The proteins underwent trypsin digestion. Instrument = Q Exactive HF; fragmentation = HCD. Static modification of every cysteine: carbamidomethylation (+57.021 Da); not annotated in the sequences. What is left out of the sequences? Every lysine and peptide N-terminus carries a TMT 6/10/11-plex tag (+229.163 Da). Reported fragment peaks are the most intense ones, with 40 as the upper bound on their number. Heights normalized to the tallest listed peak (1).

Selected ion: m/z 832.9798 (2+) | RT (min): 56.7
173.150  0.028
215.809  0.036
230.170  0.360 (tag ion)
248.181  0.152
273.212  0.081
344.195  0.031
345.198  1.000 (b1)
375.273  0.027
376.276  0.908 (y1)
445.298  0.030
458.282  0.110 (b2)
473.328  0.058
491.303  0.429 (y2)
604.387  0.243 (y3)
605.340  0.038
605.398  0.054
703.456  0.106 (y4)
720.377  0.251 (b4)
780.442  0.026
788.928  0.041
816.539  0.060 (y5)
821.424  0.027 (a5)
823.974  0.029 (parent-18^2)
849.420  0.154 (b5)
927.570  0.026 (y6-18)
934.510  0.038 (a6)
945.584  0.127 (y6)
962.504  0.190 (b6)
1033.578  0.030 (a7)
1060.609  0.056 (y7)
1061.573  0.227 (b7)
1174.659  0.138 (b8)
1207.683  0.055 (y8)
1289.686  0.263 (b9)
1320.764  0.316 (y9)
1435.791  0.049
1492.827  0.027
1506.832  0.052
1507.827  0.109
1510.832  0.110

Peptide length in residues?
10 residues.

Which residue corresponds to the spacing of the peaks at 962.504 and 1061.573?
A residue mass of 99.068, that of valine (V), matches the observed gap of 99.069.

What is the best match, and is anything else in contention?
N[Deamidated]LFDELVLDK (99%)

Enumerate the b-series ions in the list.
b1, b2, b4, b5, b6, b7, b8 and b9.

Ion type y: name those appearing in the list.
y1, y2, y3, y4, y5, y6, y7, y8 and y9.